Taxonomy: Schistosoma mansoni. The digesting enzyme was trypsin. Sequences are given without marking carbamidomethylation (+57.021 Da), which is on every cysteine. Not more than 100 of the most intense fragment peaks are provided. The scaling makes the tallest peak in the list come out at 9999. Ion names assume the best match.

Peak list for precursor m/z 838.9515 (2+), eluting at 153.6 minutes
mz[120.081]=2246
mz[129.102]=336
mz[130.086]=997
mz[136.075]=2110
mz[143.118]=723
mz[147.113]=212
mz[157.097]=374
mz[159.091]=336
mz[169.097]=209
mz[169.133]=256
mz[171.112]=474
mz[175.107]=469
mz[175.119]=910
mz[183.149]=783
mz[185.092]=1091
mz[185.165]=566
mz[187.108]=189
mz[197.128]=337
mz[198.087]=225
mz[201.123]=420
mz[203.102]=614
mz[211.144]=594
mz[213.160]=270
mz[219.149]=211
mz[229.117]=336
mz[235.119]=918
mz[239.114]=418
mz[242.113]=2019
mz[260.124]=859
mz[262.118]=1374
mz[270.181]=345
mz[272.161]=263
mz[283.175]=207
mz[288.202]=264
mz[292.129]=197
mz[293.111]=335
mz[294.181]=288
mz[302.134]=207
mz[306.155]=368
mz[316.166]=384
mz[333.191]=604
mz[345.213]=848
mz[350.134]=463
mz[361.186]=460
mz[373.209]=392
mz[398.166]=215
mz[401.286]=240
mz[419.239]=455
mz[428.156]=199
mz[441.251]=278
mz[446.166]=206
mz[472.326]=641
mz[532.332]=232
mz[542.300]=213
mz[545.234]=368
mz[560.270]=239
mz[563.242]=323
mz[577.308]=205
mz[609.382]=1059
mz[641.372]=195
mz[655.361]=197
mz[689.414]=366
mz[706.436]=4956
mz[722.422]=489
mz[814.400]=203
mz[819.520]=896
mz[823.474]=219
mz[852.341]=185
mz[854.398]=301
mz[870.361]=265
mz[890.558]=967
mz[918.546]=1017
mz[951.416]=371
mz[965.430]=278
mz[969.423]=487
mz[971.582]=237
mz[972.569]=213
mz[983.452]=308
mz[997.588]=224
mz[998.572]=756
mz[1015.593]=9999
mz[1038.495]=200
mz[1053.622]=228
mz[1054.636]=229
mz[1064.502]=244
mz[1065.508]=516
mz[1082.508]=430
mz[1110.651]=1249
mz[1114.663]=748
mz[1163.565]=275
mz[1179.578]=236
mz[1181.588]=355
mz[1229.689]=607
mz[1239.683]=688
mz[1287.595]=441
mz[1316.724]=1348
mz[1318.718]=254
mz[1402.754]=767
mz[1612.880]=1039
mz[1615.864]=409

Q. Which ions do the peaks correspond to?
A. y_1 +R 175.119; y_6 722.422; y_8 +PV 918.546; y_9 +P 1015.593; y_10 +V 1114.663; y_11 +D 1229.689; y_12 +S 1316.724; b_3 +GGF 262.118; b_4 +V 361.186; b_6 +SD 563.242; y_9-H2O 997.588; y_9-NH3 998.572; b_6-H2O 545.234; a_4 333.191; internal VPP 294.181; internal VSD 302.134; internal PPVF 441.251; internal PPVFT 542.300; Imm-F 120.081

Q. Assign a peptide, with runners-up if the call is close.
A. {"GGFVSDVPPVFTVTVR": "99%"}

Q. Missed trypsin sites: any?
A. The peptide contains none.

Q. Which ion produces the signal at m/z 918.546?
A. What appears at m/z 918.546 is y_8, namely the last 8 residues (PVFTVTVR), charge 1+.

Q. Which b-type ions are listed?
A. b3, b4 and b6.

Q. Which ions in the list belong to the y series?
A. y1, y6, y8, y9, y10, y11 and y12.